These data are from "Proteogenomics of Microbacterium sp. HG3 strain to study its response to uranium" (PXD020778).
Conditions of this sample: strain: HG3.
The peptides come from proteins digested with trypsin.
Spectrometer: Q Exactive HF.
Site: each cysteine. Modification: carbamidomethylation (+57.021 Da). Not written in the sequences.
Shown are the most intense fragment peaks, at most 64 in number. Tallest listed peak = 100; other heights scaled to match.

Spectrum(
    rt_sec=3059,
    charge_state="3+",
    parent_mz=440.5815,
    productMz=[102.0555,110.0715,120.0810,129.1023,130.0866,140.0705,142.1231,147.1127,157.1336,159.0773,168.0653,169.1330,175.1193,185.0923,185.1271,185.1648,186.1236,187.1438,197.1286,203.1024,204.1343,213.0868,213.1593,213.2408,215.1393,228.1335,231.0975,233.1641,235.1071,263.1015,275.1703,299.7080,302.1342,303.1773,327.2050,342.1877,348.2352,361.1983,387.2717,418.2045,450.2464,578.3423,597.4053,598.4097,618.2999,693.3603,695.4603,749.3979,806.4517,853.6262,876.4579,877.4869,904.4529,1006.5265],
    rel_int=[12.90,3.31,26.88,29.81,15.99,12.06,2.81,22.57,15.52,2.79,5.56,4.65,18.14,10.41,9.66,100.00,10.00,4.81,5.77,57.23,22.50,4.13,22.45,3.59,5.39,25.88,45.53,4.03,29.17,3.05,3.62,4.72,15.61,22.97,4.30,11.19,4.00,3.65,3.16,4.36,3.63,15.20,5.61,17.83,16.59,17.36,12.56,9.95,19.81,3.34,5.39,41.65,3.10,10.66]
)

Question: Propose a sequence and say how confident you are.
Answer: VLTEALDRFAGK
Reliability: 99%

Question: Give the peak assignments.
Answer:
* 102.06 = immonium E
* 120.08 = immonium F
* 129.10 = y1-H2O
* 130.09 = y1-NH3
* 147.11 = y1
* 185.16 = a2
* 186.12 = y2-H2O
* 204.13 = y2
* 213.16 = b2
* 275.17 = y3
* 302.13 = int TEA
* 578.34 = y5
* 693.36 = y6
* 806.45 = y7
* 877.49 = y8
* 1006.53 = y9